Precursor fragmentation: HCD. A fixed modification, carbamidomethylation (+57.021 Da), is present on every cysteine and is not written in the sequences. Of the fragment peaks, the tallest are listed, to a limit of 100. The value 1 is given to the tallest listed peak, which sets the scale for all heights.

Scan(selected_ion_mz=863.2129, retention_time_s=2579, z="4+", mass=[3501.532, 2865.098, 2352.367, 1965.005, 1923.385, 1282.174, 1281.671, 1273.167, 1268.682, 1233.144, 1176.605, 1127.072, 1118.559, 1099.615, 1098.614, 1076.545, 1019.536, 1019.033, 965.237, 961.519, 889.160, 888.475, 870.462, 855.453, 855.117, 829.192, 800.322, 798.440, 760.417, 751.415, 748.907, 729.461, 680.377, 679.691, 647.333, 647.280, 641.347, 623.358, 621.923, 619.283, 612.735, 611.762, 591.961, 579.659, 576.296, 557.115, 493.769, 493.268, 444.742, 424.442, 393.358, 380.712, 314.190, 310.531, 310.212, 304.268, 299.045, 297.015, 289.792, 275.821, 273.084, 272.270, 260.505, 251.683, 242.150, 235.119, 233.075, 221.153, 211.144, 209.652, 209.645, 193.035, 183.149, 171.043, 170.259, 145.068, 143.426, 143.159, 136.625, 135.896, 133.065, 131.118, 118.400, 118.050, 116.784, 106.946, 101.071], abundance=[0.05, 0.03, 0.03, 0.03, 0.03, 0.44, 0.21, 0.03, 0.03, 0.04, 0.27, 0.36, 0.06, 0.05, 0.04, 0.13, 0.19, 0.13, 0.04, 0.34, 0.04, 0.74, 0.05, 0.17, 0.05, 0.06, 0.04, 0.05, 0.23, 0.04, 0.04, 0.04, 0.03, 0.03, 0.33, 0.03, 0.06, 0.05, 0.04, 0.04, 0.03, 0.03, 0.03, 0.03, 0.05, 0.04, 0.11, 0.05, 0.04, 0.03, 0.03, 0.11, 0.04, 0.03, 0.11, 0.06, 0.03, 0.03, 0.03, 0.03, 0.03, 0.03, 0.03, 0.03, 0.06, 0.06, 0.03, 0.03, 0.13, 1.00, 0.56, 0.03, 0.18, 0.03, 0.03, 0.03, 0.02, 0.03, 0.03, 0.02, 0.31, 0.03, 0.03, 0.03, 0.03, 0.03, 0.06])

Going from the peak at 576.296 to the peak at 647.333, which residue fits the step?
Here the gap is 71.037, a match for alanine (A) with its residue mass of 71.037.

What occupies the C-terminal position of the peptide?
The residue is arginine (R).

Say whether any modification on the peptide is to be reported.
No.

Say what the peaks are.
- 101.071: Imm-Q
- 183.149: internal PL-CO
- 211.144: internal PL
- 235.119: b2
- 242.150: internal LQ
- 310.212: internal PLV
- 380.712: b7 2+
- 444.742: b8 2+
- 493.268: b9 2+
- 576.296: b5
- 623.358: internal PPMIAL
- 641.347: y16 3+
- 647.333: b6
- 679.691: y17 3+
- 680.377: y11 2+
- 729.461: y6
- 748.907: y12 2+
- 760.417: b7
- 798.440: y13 2+
- 870.462: b8-H2O
- 888.475: b8
- 961.519: y16 2+
- 1019.033: y17 2+
- 1019.536: y17 2+ iso1
- 1076.545: y18 2+
- 1098.614: b10
- 1099.615: b10 iso1
- 1118.559: y19-NH3 2+
- 1127.072: y19 2+
- 1176.605: y20 2+
- 1233.144: y21 2+
- 1273.167: y22-NH3 2+
- 1281.671: y22 2+
- 1282.174: y22 2+ iso1

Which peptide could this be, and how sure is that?
- HPPMIALQPLVTDDPTQVHHHQEVILVQTR - very high

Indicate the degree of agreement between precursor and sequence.
From the calculated m/z, 863.2082, an error of +5.4 ppm follows.